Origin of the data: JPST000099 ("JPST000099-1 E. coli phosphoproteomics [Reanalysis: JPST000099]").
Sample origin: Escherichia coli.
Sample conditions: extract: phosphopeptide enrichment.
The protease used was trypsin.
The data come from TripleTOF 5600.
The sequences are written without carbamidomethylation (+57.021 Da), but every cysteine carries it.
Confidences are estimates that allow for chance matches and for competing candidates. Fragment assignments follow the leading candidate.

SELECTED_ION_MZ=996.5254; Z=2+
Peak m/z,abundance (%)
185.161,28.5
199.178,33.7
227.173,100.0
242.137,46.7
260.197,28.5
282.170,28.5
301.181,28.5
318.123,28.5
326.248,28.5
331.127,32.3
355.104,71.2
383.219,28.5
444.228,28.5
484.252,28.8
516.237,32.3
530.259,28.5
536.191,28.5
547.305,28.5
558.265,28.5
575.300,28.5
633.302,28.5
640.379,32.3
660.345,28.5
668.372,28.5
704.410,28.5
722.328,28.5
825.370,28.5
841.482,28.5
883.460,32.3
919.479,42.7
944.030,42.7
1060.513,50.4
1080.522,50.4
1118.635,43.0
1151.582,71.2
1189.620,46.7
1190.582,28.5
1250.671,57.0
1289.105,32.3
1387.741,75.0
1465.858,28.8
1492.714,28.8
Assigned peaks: y2 +IK (260.197); y6 (660.345); y10 (1080.522); y11 +A (1151.582); b2 +II (227.173); b3 +V (326.248); y17-NH3^2 (825.370); a2 (199.178); IVAC internal (444.228)
Rank 1: IIVACGGAVATSTMAAEEIK [90%]
Formula: C84H146N22O29S2; Calculated mass: 1991.0067 Da; Mass error: +14.8 ppm; Explained intensity: 25%; Bonds covered: 6 of 19; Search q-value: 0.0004; From protein: PTS system galactitol-specific EIIB component (gatB, P0A436); Measured neutral mass: 1991.036 Da; Order not fixed by the main ion series: A4-V9, T11-M14, A15-E18, I19-K20